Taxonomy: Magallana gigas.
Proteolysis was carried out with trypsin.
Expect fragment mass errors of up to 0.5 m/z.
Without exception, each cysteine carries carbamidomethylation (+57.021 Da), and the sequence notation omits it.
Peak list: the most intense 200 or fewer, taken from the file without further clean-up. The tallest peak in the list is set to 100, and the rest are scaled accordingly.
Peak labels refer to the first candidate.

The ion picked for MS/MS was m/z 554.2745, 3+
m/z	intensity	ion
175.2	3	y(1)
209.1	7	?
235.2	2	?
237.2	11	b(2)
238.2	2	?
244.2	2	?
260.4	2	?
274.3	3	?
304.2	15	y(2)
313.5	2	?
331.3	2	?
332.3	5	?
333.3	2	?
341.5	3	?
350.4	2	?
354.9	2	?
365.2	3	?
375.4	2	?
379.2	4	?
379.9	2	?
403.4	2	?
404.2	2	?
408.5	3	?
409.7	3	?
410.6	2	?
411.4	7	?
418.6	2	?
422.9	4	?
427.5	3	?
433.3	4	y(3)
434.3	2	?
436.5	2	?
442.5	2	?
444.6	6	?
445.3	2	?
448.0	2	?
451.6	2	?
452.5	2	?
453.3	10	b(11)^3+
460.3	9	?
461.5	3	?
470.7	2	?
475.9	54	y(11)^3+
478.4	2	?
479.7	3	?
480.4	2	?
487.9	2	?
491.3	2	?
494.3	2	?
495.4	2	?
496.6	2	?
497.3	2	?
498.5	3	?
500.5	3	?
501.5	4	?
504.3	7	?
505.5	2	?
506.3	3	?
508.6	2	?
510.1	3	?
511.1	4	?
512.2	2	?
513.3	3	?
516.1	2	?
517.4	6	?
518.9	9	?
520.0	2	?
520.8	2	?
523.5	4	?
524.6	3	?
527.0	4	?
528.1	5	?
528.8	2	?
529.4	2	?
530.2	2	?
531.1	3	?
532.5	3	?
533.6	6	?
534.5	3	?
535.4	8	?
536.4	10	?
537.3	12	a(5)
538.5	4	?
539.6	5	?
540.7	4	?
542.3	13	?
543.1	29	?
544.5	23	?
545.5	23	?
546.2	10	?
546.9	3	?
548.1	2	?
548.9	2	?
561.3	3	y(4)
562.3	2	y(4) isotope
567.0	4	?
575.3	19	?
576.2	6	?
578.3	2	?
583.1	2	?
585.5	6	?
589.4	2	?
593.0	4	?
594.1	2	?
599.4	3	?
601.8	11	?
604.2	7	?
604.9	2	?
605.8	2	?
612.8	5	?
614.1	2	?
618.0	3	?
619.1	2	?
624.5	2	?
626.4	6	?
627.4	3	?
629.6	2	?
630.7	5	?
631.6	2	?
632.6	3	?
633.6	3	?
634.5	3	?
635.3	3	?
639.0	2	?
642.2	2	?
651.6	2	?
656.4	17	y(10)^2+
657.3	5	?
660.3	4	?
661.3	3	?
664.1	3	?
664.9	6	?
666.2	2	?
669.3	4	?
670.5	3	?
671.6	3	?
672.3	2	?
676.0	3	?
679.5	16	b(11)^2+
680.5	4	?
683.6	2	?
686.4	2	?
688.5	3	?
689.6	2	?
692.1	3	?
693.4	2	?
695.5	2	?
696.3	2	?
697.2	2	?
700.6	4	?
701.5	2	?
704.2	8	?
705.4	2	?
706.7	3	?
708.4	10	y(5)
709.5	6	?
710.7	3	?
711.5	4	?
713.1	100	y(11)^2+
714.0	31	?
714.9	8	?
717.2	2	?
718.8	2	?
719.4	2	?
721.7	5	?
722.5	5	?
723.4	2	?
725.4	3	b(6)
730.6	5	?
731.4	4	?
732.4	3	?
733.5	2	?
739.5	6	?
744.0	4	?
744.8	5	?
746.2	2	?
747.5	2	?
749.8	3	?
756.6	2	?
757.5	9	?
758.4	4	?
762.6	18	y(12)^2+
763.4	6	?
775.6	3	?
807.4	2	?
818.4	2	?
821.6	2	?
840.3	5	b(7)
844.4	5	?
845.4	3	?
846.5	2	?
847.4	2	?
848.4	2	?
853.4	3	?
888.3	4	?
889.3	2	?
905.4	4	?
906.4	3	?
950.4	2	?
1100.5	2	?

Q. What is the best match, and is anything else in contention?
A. {"HVLSQCDIFKEER": "99%"}

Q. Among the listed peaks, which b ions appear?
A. b2, b6, b7 and b11.

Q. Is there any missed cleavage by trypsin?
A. 1, C-terminal to K10.

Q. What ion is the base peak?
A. m/z 713.1 is assigned as y(11)^2+, that is, the last 11 residues (LSQCDIFKEER), charge 2+.